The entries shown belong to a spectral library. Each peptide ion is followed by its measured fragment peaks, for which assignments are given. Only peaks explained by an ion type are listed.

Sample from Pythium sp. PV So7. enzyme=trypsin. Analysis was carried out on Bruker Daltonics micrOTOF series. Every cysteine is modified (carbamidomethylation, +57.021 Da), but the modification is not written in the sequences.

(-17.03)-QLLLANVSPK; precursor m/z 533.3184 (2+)
331.192[7] y3|338.212[14] b3|430.259[5] y4|522.327[3] b5|527.279[4] y5-17|
544.309[30] y5|615.344[100] y6|728.426[44] y7|841.522[2] y8
Conf.: 99%

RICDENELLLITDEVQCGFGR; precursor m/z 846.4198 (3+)
436.228[13] y4|459.200[7] b7^2|596.262[23] y5|724.320[38] y6|823.388[21] y7|
840.417[5] precursor-18^3|840.745[9] precursor-17^3|917.382[12] b7|952.429[11] y8|971.496[5] b16^2|
1030.461[40] b8|1067.451[30] y9|1143.546[99] b9|1168.505[62] y10|1256.637[100] b10|
1281.599[31] y11|1369.720[39] b11|1470.769[22] b12|1697.821[17] b14-17|1714.810[16] b14|
1813.894[11] b15
Conf.: 99%

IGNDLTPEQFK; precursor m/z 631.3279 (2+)
343.158[4] NDL internal|355.160[12] PEQ internal|405.214[4] y3-17|422.239[8] y3|444.205[4] NDLT internal|
485.269[9] a5|495.255[2] b5-18|496.235[4] b5-17|513.265[4] b5|551.276[7] y4|
614.312[6] b6|648.334[100] y5|731.368[4] y6-18|749.380[81] y6|862.463[33] y7|
977.488[20] y8|1091.534[12] y9|1131.531[7] y10-17|1148.561[50] y10|1261.637[21] precursor
Conf.: 99%